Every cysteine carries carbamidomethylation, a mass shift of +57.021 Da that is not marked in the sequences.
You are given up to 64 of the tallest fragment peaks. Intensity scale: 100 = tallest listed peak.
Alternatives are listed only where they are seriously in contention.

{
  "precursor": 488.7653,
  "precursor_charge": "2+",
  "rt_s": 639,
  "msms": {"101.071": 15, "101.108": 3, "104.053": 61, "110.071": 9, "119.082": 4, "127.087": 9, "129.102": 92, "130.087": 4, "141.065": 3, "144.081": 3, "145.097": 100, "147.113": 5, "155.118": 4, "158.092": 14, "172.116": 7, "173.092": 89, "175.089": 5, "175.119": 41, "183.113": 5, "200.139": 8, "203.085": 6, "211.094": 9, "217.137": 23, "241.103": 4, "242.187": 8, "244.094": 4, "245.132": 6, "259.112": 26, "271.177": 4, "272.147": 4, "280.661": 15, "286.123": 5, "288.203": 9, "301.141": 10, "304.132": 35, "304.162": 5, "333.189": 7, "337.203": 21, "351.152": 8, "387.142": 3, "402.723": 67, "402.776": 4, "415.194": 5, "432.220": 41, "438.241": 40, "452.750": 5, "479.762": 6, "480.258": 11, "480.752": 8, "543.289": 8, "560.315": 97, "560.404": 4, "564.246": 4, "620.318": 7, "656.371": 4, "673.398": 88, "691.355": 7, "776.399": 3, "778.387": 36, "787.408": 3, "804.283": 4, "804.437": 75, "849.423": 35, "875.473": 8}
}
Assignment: TAMLKQER
Estimated probability: 99%
Alternatives: -
Modifications: none; Formula: C40H73N13O13S; Theoretical neutral mass: 975.5172 Da; Share of listed intensity explained: 71%; Precursor neutral mass: 975.516 Da
Fragment assignments:
  175.119 y1
  304.162 y2
  432.220 y3
  560.315 y4
  280.661 y4 2+
  673.398 y5
  337.203 y5 2+
  804.437 y6
  402.723 y6 2+
  875.473 y7
  438.241 y7 2+
  173.092 b2
  304.132 b3
  158.092 y1-NH3
  415.194 y3-NH3
  543.289 y4-NH3
  272.147 y4-NH3 2+
  656.371 y5-NH3
  787.408 y6-NH3
  286.123 b3-H2O
  145.097 a2
  479.762 parent-H2O 2+
  175.089 AM-CO internal
  203.085 AM internal
  217.137 ML-CO internal
  242.187 LK internal
  245.132 ML internal
  101.071 imm(Q)
  101.108 imm(K)
  104.053 imm(M)

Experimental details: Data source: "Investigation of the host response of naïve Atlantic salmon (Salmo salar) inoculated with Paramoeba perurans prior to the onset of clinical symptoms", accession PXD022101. Sample: Salmo salar. The protease used was trypsin. The measurements used Q Exactive as the mass spectrometer and HCD for fragmentation.